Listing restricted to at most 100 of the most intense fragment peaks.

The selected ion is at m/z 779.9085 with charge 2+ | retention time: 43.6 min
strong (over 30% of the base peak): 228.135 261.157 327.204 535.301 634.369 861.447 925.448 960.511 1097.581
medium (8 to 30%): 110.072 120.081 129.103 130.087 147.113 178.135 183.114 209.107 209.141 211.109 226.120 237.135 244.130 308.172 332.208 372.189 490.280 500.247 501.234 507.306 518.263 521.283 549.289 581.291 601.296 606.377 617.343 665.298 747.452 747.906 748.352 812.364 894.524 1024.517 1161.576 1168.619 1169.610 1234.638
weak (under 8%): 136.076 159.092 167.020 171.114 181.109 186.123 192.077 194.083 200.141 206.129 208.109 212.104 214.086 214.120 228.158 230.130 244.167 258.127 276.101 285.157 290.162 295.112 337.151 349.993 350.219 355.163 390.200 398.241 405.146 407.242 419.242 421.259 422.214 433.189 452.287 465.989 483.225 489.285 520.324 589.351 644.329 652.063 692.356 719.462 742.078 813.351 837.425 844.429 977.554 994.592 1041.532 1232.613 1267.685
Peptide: LNVAHVLFM[+15.9949]QENK
ID confidence: very high
Formula: C69H111N19O20S
Mass error: +3.3 ppm
Backbone bonds with an ion: 11 of 12
Measured neutral mass: 1557.802 Da
Residues the ladder does not order: L1-N2
What each peak is: 147.113 (y1), 261.157 (y2), 390.200 (y3), 518.263 (y4), 665.298 (y5), 812.364 (y6), 925.448 (y7), 1024.517 (y8), 1161.576 (y9), 581.291 (y9++), 1232.613 (y10), 228.135 (b2), 327.204 (b3), 398.241 (b4), 535.301 (b5), 634.369 (b6), 747.452 (b7), 894.524 (b8), 521.283 (b9++), 1169.610 (b10), 129.103 (y1-H2O), 130.087 (y1-NH3), 244.130 (y2-NH3), 372.189 (y3-H2O), 500.247 (y4-H2O), 501.234 (y4-NH3), 601.296 (y5-CH4SO), 861.447 (y7-CH4SO), 1097.581 (y9-CH4SO), 549.289 (y9-CH4SO++), 1168.619 (y10-CH4SO), 1267.685 (y11-CH4SO), 211.109 (b2-NH3), 617.343 (b6-NH3), 977.554 (b9-CH4SO), 200.141 (a2), 507.306 (a5), 606.377 (a6), 719.462 (a7), 747.906 (precursor-CH4SO++), 171.114 (int(VA)), 186.123 (int(NV-CO)), 209.141 (int(HV-CO)), 214.120 (int(NV)), 237.135 (int(HV)), 276.101 (int(M[+15.9949]Q)), 285.157 (int(NVA)), 295.112 (int(FM[+15.9949])), 308.172 (int(VAH)), 350.219 (int(HVL)), 405.146 (int(M[+15.9949]QE)), 407.242 (int(VAHV)), 421.259 (int(AHVL)), 422.214 (int(NVAH)), 110.072 (H immonium), 120.081 (F immonium)

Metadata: The sample was prepared from Homo sapiens. The protease here was trypsin. Fragmentation was carried out by HCD.